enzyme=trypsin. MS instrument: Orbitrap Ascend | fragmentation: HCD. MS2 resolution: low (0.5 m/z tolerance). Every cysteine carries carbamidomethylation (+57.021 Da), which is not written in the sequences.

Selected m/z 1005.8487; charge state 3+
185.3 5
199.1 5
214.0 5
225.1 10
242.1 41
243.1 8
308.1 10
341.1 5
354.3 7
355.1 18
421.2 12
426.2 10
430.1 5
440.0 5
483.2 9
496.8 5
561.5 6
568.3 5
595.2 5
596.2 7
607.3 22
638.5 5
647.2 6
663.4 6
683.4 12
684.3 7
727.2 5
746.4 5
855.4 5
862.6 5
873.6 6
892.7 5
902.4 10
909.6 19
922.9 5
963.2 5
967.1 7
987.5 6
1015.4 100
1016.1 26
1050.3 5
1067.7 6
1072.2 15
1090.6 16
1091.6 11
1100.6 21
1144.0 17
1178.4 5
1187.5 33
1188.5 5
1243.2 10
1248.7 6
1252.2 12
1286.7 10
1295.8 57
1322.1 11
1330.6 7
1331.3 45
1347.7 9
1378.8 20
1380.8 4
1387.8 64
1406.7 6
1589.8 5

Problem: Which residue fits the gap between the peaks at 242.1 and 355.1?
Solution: The spacing comes out at 113.0. That corresponds to leucine or isoleucine (L/I), residue mass 113.1.

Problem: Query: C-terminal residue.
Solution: Lysine, written K.

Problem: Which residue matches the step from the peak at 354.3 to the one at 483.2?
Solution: Gap of 128.9 observed, consistent with residue mass 129.0 for glutamate (E).

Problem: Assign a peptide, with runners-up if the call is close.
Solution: IQIASESSGIPER(+10.01)PCVLTGTPESIEQAK(+8.01)
Confidence: firm
Not ruled out: none

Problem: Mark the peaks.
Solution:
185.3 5 unassigned
199.1 5 unassigned
214.0 5 unassigned
225.1 10 b2-NH3
242.1 41 b2
243.1 8 unassigned
308.1 10 unassigned
341.1 5 unassigned
354.3 7 y3
355.1 18 b3
421.2 12 unassigned
426.2 10 b4
430.1 5 unassigned
440.0 5 unassigned
483.2 9 y4
496.8 5 unassigned
561.5 6 unassigned
568.3 5 unassigned
595.2 5 unassigned
596.2 7 unassigned
607.3 22 unassigned
638.5 5 unassigned
647.2 6 unassigned
663.4 6 unassigned
683.4 12 y6
684.3 7 unassigned
727.2 5 unassigned
746.4 5 unassigned
855.4 5 b9-H2O
862.6 5 unassigned
873.6 6 b9
892.7 5 unassigned
902.4 10 y16(2+)
909.6 19 y8
922.9 5 unassigned
963.2 5 unassigned
967.1 7 y17(2+)
987.5 6 unassigned
1015.4 100 y18(2+)
1016.1 26 unassigned
1050.3 5 unassigned
1067.7 6 y10
1072.2 15 y19(2+)
1090.6 16 unassigned
1091.6 11 unassigned
1100.6 21 y20(2+)
1144.0 17 y21(2+)
1178.4 5 unassigned
1187.5 33 y22(2+)
1188.5 5 unassigned
1243.2 10 y23-H2O(2+)
1248.7 6 unassigned
1252.2 12 y23(2+)
1286.7 10 y24-H2O(2+)
1295.8 57 y24(2+)
1322.1 11 unassigned
1330.6 7 unassigned
1331.3 45 y25(2+)
1347.7 9 unassigned
1378.8 20 b13
1380.8 4 y13
1387.8 64 y26(2+)
1406.7 6 unassigned
1589.8 5 unassigned

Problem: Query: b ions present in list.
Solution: b2, b3, b4, b9 and b13.

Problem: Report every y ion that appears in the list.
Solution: y3, y4, y6, y8, y10, y13, y16, y17, y18, y19, y20, y21, y22, y23, y24, y25 and y26.

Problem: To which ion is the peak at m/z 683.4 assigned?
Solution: m/z 683.4 represents y6, namely the last 6 residues (SIEQAK), charge 1+.

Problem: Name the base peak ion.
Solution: At m/z 1015.4: y18(2+), corresponding to the last 18 residues (PERPCVLTGTPESIEQAK), charge 2+.